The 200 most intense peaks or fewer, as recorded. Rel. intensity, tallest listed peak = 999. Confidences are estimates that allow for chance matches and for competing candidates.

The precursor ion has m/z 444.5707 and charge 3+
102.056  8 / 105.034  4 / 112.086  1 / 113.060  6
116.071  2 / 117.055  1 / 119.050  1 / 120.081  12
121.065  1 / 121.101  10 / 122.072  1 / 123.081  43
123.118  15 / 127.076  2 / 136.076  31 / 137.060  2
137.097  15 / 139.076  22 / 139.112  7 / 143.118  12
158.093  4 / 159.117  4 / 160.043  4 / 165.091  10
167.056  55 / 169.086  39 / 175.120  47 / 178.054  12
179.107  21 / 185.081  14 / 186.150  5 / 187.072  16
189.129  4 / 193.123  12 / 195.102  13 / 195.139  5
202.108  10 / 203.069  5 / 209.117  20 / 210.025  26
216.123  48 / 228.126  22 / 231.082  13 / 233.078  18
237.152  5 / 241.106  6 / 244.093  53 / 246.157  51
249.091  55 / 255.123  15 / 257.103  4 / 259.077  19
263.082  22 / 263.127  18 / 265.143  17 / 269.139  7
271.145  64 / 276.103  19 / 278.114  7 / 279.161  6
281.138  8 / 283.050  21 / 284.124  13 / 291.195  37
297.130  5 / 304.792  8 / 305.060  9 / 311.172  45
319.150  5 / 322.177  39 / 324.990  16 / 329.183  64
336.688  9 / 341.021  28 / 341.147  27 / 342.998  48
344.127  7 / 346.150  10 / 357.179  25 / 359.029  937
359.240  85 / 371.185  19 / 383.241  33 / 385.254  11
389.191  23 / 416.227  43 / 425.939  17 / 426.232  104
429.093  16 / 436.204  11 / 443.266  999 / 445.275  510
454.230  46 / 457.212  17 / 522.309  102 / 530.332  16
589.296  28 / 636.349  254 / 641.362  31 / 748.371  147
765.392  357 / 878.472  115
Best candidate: ADGIPIENYIAR
Match confidence: high, 99%
Chemical formula: C59H94N16O19
Calculated mass: 1330.6881 Da
Share of listed intensity explained: 26%
Bonds covered: 10 of 11
Neutral mass: 1330.690 Da
Peak assignments: 765.39 y6 | 636.35 y5 | 748.37 y6-17 | 878.47 y7 | 522.31 y4 | 359.24 y3 | 329.18 a4 | 244.09 b3 | 246.16 y2 | 175.12 y1 | 454.23 b5 | 136.08 immonium Y | 357.18 b4 | 187.07 b2 | 102.06 immonium E | 158.09 y1-17 | 112.09 immonium R-17

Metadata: Species: Chlamydomonas reinhardtii. Protein cleavage by trypsin. The peptides were measured on Q Exactive HF.